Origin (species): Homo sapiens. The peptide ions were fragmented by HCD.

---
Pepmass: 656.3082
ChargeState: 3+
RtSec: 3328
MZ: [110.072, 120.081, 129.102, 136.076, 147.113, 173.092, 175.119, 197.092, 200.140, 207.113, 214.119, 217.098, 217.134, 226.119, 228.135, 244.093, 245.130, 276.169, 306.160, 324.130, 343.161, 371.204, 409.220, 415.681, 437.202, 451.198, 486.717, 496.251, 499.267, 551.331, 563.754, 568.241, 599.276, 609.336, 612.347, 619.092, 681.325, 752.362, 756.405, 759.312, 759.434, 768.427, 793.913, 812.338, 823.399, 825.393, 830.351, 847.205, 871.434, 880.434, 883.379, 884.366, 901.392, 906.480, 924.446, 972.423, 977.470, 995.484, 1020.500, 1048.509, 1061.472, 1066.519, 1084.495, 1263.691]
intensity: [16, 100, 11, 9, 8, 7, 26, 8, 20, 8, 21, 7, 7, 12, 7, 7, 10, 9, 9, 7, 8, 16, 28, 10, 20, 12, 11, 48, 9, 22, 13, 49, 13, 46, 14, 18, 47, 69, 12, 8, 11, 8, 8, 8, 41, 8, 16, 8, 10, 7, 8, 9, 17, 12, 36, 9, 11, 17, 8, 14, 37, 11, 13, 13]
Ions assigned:
175.119: y1+ +R
306.160: y2+ +M
437.202: y3+ +M
568.241: y4+ +M
681.325: y5+ +I
752.362: y6+ +A
823.399: y7+ +A
924.446: y8+ +T
995.484: y9+ +A
1066.519: y10+ +A
214.119: b2+ +VN
343.161: b3+ +E
759.312: b7+
830.351: b8+ +A
901.392: b9+ +A
972.423: b10+ +A
977.470: y9-H2O+
1048.509: y10-H2O+
197.092: b2-NH3+
812.338: b8-H2O+
883.379: b9-H2O+
884.366: b9-NH3+
173.092: internal AT
244.093: internal NE
245.130: internal IM
Putative IDs:
* VNEEGTEAAAATAAIMMMR (confident, 99%)
Formula: C79H135N23O29S3 | Monoisotopic mass: 1965.8958 Da | Precursor mass error: +3.5 ppm | Matched intensity: 43% | Bond coverage: 14 of 18 | Protein's organism: Homo sapiens | Order not shown by the fragments: V1-N2, E4-E7